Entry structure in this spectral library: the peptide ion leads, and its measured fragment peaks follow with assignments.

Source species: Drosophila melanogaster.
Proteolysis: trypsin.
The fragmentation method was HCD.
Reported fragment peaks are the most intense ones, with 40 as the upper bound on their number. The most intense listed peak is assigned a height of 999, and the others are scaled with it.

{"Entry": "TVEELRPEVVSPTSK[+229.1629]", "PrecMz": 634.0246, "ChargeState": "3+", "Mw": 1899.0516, "msms": [[110.072, 107], [136.076, 75], [157.098, 79, "int SP-CO"], [171.113, 111, "int PT-CO"], [173.129, 999, "a2"], [175.119, 76], [185.093, 66, "int SP"], [199.108, 90, "int PT"], [201.124, 172, "b2"], [227.103, 104, "int PE"], [230.171, 434, "whole tag"], [248.181, 93], [326.172, 60, "int PEV"], [331.208, 113, "y4^2+"], [376.277, 266, "y1"], [463.309, 414, "y2"], [521.295, 56], [542.293, 59], [564.357, 392, "y3"], [574.342, 82], [622.305, 66], [623.309, 69], [661.410, 324, "y4"], [721.936, 60], [728.394, 57, "b6"], [748.442, 157, "y5"], [754.376, 88], [841.974, 56], [850.478, 61, "y13^2+"], [850.978, 179], [853.443, 75], [926.498, 63, "a8"], [954.492, 235, "b8"], [1025.567, 54, "a9"], [1026.568, 54, "a9 iso1"], [1053.561, 99, "b9"], [1113.635, 70], [1124.635, 74], [1125.639, 113], [1212.670, 73]]}
Conf.: high, 99%

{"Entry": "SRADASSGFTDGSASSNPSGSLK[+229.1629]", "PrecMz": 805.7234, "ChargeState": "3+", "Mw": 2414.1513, "msms": [[110.071, 159], [120.081, 974, "F immonium"], [157.061, 115], [157.097, 186, "int PS-CO"], [159.077, 222, "int AS"], [185.092, 213, "int PS"], [217.082, 180, "int TD"], [227.114, 149, "b2-NH3"], [227.857, 103], [230.171, 570, "whole tag"], [242.078, 179], [265.083, 125], [376.276, 999, "y1"], [409.253, 200, "y6^2+"], [430.205, 433, "b4"], [489.361, 396, "y2"], [501.243, 163, "b5"], [572.398, 97], [576.393, 238, "y3"], [588.275, 98, "b6"], [633.414, 615, "y4"], [675.308, 100, "b7"], [702.436, 123, "y5-H2O"], [720.447, 668, "y5"], [730.430, 102], [732.329, 380, "b8"], [817.500, 834, "y6"], [818.503, 995], [851.401, 259, "a9"], [852.407, 272, "a9 iso1"], [879.397, 257, "b9"], [880.401, 328], [932.546, 102], [1095.473, 247, "b11"], [1096.475, 423], [1154.501, 107], [1222.517, 108], [1283.570, 132], [1284.575, 162], [1600.676, 101]]}
Conf.: high, 99%

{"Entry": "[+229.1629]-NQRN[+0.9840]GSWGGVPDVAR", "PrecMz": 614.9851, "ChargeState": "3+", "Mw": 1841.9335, "msms": [[110.072, 170], [112.087, 195, "R-NH3 immonium"], [136.076, 205], [158.093, 300, "y1-NH3"], [159.092, 370, "W immonium"], [175.119, 999, "y1"], [183.150, 217], [213.087, 460], [228.135, 164], [230.170, 550, "whole tag"], [312.156, 160, "int VPD"], [314.690, 168, "b3^2+"], [323.696, 679], [329.239, 323], [336.212, 415], [344.214, 175, "b1"], [345.225, 667, "y3"], [372.204, 815, "b4^2+"], [428.308, 203], [475.271, 158], [489.268, 295], [543.335, 340], [544.295, 212], [557.306, 286, "y5"], [587.337, 167], [594.292, 175, "b9^2+"], [594.794, 183, "b9^2+ iso1"], [600.356, 236], [617.383, 313], [630.331, 241], [677.360, 226], [700.420, 260], [728.416, 592], [750.369, 376, "y14^2+"], [770.416, 200, "y8"], [776.427, 303], [904.523, 163], [905.526, 199], [1100.551, 329, "y11"], [1101.553, 439, "y11 iso1"]]}
Conf.: high, 99%

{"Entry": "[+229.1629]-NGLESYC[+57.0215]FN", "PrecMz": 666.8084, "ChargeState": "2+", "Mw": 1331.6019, "msms": [[102.056, 45, "E immonium"], [103.055, 73], [106.108, 41], [106.113, 40], [119.049, 50], [120.081, 999, "F immonium"], [133.043, 273, "C(cam) immonium"], [133.061, 255, "y1"], [136.076, 479, "Y immonium"], [138.589, 34], [138.595, 39], [158.092, 45], [175.119, 107], [181.097, 43], [199.071, 38], [213.726, 77], [213.733, 106], [223.108, 62], [230.170, 371, "whole tag"], [230.177, 41], [263.085, 61], [263.103, 77, "y2-NH3"], [280.111, 207], [280.129, 59, "y2"], [316.218, 67, "a1"], [344.212, 138, "b1"], [373.239, 74, "a2"], [376.276, 48], [401.234, 362, "b2"], [486.324, 234, "a3"], [514.319, 386, "b3"], [615.365, 149, "a4"], [643.362, 518, "b4"], [702.399, 107, "a5"], [712.383, 165, "b5-H2O"], [730.393, 273, "b5"], [865.463, 88, "a6"], [893.458, 45, "b6"], [962.474, 36], [1232.787, 36]]}
Conf.: high, 99%